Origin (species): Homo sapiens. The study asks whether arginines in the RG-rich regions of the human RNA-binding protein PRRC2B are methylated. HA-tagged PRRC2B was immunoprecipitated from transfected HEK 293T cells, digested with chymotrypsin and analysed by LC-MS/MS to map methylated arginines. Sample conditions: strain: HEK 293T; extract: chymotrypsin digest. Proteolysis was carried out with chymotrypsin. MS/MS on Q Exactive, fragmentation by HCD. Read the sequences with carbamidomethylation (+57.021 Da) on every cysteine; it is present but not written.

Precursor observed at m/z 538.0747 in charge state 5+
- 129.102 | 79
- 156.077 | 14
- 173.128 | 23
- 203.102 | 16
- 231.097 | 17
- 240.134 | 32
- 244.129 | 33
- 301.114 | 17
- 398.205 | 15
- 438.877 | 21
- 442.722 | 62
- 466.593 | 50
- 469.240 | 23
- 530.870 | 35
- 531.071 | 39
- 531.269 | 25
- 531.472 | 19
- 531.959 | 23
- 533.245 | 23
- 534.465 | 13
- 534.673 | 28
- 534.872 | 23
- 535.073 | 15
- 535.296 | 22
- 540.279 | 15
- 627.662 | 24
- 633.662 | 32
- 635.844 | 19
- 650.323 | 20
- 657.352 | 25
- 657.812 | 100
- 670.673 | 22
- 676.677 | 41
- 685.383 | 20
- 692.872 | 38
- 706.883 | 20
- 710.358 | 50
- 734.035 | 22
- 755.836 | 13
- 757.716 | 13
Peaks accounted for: 203.10 internal-TE-CO; 231.10 internal-TE; 240.13 b2-H2O; 244.13 b5++; 398.21 b4-H2O; 442.72 y7++; 466.59 y11+++; 469.24 b5-H2O; 534.67 parent-NH3^5; 534.87 parent-NH3^5 isotope; 535.07 parent-NH3^5 2nd isotope; 535.30 y4; 540.28 b6-H2O; 633.66 y15+++; 650.32 y5; 676.68 y16+++; 710.36 y17+++; 734.04 y18+++; 757.72 y19+++
Proposed peptide: EKSAAATEEEKDKKKEPHDVRNF
Est. probability: 90%
Elemental formula: C114H184N34O41
Calculated mass: 2685.3358 Da
Error: +0.5 ppm
Intensity explained: 46%
Bonds covered: 9 of 22
Source protein: ATP-dependent RNA helicase DHX29 (DHX29, Q7Z478)
Position in protein: 345-367
Precursor neutral mass: 2685.337 Da
Residues whose order the peaks leave open: E1-A4, E9-D12, K13-E16, P17-H18, V20-F23